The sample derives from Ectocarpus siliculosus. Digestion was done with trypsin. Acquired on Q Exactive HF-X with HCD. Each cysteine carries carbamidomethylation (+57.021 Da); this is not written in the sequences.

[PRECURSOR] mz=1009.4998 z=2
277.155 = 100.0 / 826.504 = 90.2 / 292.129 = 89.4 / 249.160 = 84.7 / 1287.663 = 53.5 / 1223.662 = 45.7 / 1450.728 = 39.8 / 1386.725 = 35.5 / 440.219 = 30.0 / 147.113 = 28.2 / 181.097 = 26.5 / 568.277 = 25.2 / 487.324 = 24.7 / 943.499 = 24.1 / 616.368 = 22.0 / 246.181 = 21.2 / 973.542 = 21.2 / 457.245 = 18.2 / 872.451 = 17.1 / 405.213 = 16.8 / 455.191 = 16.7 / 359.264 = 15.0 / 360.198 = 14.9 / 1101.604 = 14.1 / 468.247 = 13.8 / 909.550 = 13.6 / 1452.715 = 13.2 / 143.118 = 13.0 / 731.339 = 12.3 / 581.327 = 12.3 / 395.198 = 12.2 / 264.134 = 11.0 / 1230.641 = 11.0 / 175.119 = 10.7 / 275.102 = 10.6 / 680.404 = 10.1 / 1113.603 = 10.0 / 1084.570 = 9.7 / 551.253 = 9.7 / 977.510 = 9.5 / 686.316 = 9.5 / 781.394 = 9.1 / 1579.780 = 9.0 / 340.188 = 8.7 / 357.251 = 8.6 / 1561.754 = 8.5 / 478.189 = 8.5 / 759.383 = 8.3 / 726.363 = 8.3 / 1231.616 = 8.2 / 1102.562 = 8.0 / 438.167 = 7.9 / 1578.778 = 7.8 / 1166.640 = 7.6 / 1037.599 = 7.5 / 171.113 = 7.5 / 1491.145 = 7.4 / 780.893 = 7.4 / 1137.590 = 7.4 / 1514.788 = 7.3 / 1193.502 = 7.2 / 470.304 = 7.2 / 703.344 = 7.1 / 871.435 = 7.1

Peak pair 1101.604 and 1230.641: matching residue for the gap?
The gap equals 129.037 and corresponds to glutamate (E), which has a residue mass of 129.043.

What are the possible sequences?
YLYQYGEQM[Oxidation]PLEQLVK
Estimated confidence: high, 99%

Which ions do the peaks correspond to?
b2 = 277.155; y7 = 826.504; int YQ = 292.129; a2 = 249.160; y11 = 1287.663; y11-CH4SO = 1223.662; y12 = 1450.728; y12-CH4SO = 1386.725; b3 = 440.219; y1 = 147.113; b4 = 568.277; y4 = 487.324; y5 = 616.368; y2 = 246.181; y8 = 973.542; int LYQ = 405.213; int YQY = 455.191; y3 = 359.264; y9 = 1101.604; int PLEQ = 468.247; b5 = 731.339; int PLEQL = 581.327; int YQ-CO = 264.134; y10 = 1230.641; y9-NH3 = 1084.570; b4-NH3 = 551.253; y13-H2O 2+ 13C = 781.394; y13 13C = 1579.780; int PLE = 340.188; y13-NH3 = 1561.754; y13 = 1578.778; y10-CH4SO = 1166.640; y9-CH4SO = 1037.599; y13-H2O 2+ = 780.893; y13-CH4SO = 1514.788; a5 = 703.344; y14 2+ = 871.435

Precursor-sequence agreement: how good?
Computed m/z 1009.5006, giving -0.8 ppm error.

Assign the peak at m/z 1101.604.
Ion: y9. m/z: 1101.604. Corresponds to the last 9 residues (QMPLEQLVK), charge 1+.